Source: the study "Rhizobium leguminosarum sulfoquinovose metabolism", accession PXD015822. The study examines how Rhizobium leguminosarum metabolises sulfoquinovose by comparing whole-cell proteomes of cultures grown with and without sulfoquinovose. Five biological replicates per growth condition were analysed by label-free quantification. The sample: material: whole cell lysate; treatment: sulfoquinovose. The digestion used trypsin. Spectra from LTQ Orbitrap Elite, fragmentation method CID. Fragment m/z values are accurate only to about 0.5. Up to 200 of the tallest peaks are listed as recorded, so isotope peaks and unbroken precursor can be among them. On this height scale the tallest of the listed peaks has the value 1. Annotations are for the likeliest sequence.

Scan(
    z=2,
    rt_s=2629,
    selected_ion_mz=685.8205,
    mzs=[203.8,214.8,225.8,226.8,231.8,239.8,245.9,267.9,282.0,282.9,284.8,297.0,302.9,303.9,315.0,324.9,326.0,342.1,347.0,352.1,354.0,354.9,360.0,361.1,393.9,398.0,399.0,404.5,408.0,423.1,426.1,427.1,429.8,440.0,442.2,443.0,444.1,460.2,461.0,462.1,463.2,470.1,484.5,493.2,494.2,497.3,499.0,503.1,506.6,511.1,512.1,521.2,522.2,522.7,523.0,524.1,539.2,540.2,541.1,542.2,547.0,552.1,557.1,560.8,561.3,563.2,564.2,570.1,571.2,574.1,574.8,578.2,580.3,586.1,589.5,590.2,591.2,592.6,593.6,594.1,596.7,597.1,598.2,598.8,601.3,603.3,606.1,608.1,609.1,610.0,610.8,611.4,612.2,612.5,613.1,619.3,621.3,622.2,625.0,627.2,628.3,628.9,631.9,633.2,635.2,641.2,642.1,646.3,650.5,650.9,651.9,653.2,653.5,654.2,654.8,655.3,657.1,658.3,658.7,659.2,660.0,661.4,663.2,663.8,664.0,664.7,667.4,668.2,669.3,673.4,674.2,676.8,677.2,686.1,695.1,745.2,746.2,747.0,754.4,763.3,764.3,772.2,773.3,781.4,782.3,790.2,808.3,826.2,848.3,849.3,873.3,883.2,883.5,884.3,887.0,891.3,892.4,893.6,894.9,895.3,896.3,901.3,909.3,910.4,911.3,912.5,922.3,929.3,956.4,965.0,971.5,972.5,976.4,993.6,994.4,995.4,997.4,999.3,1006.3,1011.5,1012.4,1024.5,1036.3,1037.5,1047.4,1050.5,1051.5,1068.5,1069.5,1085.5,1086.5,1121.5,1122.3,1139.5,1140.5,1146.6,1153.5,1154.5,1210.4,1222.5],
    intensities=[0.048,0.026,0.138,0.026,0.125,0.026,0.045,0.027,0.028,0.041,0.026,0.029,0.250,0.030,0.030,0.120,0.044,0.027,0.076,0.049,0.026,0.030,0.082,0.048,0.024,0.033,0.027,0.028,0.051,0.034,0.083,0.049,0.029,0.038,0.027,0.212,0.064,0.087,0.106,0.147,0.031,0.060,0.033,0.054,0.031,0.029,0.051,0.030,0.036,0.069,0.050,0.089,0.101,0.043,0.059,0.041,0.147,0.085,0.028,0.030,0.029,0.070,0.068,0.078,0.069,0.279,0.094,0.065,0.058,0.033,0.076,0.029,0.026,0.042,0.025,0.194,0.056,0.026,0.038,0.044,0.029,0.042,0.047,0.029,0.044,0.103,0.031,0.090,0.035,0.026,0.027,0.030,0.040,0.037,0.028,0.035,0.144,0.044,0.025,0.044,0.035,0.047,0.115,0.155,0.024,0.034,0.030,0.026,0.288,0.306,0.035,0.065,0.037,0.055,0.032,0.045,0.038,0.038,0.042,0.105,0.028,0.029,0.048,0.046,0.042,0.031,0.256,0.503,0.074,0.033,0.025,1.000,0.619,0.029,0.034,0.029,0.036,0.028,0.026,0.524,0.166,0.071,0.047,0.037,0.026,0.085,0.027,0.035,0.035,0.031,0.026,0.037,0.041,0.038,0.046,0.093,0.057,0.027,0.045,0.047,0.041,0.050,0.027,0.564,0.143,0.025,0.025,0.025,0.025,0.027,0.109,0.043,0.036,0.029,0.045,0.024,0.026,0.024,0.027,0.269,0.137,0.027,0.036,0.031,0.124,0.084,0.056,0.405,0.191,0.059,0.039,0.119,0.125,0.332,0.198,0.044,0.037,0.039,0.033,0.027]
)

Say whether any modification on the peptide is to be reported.
Yes. Mods: carbamidomethylation on C1.

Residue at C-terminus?
Arginine, R.

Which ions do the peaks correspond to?
- b3, 302.9
- b4-18, 342.1
- b4, 360.0
- b5-18, 443.0
- b5-18 M+1, 444.1
- b5, 461.0
- y4, 462.1
- y4 M+1, 463.2
- y5, 563.2
- y5 M+1, 564.2
- b6-18, 590.2
- b6-18 M+1, 591.2
- b6, 608.1
- b6 M+1, 609.1
- prec-18^2, 676.8
- y7, 763.3
- y7 M+1, 764.3
- b8-18, 790.2
- b8, 808.3
- b9-18, 891.3
- b9, 909.3
- y8, 910.4
- y8 M+1, 911.3
- y9, 1011.5
- y9 M+1, 1012.4
- b10, 1024.5
- y10-18, 1050.5
- y10, 1068.5
- y10 M+1, 1069.5
- y11-18, 1121.5
- y11, 1139.5
- y11 M+1, 1140.5

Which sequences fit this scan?
C[Carbamidomethyl]AAGTFSLTDTAR
How sure: 0.99

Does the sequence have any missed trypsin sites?
None.

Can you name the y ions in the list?
y4, y5, y7, y8, y9, y10 and y11.

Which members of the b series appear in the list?
b3, b4, b5, b6, b8, b9 and b10.